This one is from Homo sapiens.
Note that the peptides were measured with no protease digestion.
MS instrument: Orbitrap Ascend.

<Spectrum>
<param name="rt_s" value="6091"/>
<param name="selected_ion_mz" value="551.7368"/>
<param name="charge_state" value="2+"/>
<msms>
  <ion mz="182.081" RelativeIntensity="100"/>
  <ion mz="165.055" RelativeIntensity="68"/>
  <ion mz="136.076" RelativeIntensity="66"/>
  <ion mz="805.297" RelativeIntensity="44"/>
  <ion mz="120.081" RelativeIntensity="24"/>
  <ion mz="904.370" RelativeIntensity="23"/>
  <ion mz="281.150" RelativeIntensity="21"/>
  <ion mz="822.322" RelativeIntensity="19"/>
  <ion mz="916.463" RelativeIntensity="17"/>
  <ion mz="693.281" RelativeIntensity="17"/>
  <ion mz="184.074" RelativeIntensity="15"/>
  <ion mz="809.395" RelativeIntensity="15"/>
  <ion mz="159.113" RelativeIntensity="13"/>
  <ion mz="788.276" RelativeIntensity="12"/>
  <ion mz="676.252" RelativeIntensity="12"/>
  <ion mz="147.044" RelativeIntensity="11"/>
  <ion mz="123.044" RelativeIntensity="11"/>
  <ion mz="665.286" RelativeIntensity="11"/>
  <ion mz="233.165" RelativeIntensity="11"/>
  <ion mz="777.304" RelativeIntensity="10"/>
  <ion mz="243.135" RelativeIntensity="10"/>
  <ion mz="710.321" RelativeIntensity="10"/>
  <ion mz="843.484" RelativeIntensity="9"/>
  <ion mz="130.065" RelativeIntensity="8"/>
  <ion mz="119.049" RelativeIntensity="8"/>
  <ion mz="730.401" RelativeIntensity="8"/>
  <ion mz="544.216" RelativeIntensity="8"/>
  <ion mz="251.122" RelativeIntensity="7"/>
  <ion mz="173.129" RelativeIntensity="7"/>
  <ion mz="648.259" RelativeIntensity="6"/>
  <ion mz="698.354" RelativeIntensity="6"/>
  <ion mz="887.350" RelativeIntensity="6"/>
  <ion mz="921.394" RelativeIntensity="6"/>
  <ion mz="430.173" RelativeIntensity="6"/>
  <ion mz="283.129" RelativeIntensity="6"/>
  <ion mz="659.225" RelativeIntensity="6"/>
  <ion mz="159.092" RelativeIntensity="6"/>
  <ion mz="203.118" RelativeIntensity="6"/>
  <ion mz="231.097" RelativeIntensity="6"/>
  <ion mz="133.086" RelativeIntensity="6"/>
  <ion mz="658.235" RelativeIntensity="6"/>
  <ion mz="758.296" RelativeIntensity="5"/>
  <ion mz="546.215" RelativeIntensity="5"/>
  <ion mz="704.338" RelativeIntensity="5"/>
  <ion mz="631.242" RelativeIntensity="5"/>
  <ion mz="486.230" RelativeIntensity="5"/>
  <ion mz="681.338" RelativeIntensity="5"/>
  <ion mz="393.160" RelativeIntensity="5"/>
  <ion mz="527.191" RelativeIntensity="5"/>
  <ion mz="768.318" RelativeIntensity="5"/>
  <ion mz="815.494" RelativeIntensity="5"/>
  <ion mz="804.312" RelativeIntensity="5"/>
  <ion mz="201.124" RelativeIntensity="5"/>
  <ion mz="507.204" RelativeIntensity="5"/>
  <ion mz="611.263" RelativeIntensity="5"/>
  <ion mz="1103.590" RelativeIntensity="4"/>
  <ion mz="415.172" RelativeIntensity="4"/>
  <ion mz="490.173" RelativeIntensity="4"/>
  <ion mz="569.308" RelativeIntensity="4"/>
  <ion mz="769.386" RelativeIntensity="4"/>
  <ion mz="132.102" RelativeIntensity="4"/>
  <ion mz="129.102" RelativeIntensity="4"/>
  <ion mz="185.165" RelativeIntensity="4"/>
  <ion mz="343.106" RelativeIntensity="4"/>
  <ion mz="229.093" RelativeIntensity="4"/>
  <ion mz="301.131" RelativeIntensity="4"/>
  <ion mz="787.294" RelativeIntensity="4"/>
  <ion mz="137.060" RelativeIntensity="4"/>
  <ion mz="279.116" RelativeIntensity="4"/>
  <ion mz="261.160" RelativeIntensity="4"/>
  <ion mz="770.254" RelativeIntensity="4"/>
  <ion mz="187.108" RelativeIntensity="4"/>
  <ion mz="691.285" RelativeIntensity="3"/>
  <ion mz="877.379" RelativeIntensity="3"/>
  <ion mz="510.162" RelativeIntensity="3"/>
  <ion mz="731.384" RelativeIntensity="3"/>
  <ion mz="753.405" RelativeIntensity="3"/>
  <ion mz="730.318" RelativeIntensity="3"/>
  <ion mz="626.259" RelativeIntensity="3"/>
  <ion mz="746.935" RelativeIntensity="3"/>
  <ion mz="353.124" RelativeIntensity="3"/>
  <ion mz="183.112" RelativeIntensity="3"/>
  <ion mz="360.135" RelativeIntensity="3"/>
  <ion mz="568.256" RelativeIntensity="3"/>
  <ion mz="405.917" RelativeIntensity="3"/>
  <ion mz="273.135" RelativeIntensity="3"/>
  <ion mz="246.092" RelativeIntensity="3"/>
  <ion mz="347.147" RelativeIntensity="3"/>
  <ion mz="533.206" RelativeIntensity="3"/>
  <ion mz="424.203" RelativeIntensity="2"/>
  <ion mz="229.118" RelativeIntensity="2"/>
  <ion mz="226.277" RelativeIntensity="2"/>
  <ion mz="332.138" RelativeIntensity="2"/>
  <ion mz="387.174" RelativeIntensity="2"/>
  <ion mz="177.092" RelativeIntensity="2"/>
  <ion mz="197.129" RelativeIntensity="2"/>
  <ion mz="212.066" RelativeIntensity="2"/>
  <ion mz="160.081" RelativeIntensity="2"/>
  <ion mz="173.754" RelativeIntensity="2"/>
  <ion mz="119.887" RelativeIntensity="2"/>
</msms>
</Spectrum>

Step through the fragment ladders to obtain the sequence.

The uncharged mass of the precursor at m/z 551.7368 (2+) is 1101.459 Da.

Stepping through the y ions from the C-terminus, beginning from water plus a proton (19.018):
y1 182.081: +163.063 = Y
y2 281.150: +99.069 = V
y ion 710.321: +429.171 = residues not identified by this step
Last y ion to whole peptide (MH+): 392.15 = residues not identified by this step

Starting from a proton (1.007), the b series reads from the N-terminus:
b2 279.116: +278.109 = tentatively D + Y, or F + M, order unknown
b3 393.160: +114.044 = N
b4 507.204: +114.044 = N
b5 693.281: +186.077 = W
b6 822.322: +129.041 = E
b7 921.394: +99.072 = V
How far from the last b ion to MH+ minus water? 163.06 = Y

What the steps support is [gap 278.109]NNWEVY; they leave the rest open.

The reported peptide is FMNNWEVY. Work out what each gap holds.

Gap 278.109 -> FM (278.109)
Calculated mass 1101.459 Da; observed 1101.459 Da.

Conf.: 0.98
Fragment annotation:
120.08 → F immonium
136.08 → Y immonium
159.09 → W immonium
182.08 → y1+
201.12 → internal-EV-CO
229.09 → internal-NN
229.12 → internal-EV
246.09 → internal-MN
251.12 → a2+
273.14 → internal-NW-CO
279.12 → b2+
281.15 → y2+
301.13 → internal-NW
360.14 → internal-MNN
393.16 → b3+
415.17 → internal-NNW
430.17 → internal-NWE
490.17 → b4-NH3+
507.20 → b4+
544.22 → internal-NNWE
546.22 → internal-MNNW
665.29 → a5+
676.25 → b5-NH3+
693.28 → b5+
710.32 → y5+
804.31 → b6-H2O+
805.30 → b6-NH3+
822.32 → b6+
904.37 → b7-NH3+
921.39 → b7+